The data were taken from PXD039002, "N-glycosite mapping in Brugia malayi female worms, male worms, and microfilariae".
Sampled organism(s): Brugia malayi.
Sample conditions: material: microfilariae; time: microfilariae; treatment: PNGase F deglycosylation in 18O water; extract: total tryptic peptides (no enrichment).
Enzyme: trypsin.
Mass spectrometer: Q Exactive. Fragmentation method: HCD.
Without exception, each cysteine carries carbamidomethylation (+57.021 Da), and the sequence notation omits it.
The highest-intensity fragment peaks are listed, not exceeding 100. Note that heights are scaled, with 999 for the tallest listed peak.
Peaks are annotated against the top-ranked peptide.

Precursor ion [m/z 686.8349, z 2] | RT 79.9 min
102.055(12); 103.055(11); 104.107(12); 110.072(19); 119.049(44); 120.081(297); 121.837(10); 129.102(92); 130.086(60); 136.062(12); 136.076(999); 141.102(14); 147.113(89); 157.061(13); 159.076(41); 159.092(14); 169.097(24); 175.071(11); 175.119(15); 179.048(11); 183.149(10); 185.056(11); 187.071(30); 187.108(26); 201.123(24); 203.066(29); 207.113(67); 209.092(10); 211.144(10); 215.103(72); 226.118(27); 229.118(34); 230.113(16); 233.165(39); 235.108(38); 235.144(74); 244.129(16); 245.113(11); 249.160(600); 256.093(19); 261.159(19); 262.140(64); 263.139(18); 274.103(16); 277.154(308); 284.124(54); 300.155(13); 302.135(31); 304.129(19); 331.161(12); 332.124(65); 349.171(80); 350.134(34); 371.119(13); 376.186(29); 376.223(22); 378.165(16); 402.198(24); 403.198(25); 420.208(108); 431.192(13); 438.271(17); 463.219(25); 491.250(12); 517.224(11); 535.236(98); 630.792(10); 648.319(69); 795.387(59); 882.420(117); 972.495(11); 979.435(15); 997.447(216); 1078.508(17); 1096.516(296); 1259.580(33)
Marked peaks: 147.11 [y1 +K] | 262.14 [y2 +D] | 349.17 [y3 +S] | 420.21 [y4 +A] | 535.24 [y5 +D] | 648.32 [y6 +I] | 795.39 [y7 +F] | 882.42 [y8 +S] | 997.45 [y9 +D] | 1096.52 [y10 +V] | 1259.58 [y11 +Y] | 277.15 [b2 +LY] | 376.22 [b3 +V] | 491.25 [b4 +D] | 129.10 [y1-H2O] | 130.09 [y1-NH3] | 244.13 [y2-H2O] | 245.11 [y2-NH3] | 331.16 [y3-H2O] | 402.20 [y4-H2O] | 517.22 [y5-H2O] | 979.44 [y9-H2O] | 1078.51 [y10-H2O] | 249.16 [a2] | 159.08 [AS internal] | 175.07 [DS-CO internal] | 185.06 [DS-H2O internal] | 187.07 [DA internal] | 187.11 [VD-CO internal] | 201.12 [ID-CO internal] | 203.07 [DS internal] | 207.11 [SF-CO internal] | 215.10 [VD internal] | 229.12 [ID internal] | 233.17 [FI-CO internal] | 235.11 [SF internal] | 235.14 [YV-CO internal] | 256.09 [DAS-H2O internal] | 261.16 [FI internal] | 263.14 [YV internal] | 274.10 [DAS internal] | 284.12 [VDS-H2O internal] | 300.16 [IDA internal] | 302.14 [VDS internal] | 332.12 [DSF-H2O internal] | 350.13 [DSF internal] | 376.19 [FID internal] | 378.17 [YVD internal] | 463.22 [DSFI internal] | 120.08 [imm F] | 136.08 [imm Y]
Match: LYVDSFIDASDK, probability 0.99
Precursor error: -0.4 ppm
Share of listed intensity explained: 92%
Bond coverage: 11 of 11
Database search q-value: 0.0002
Taxon: Brugia malayi
Measured neutral mass: 1371.655 Da
Order not shown by the fragments: none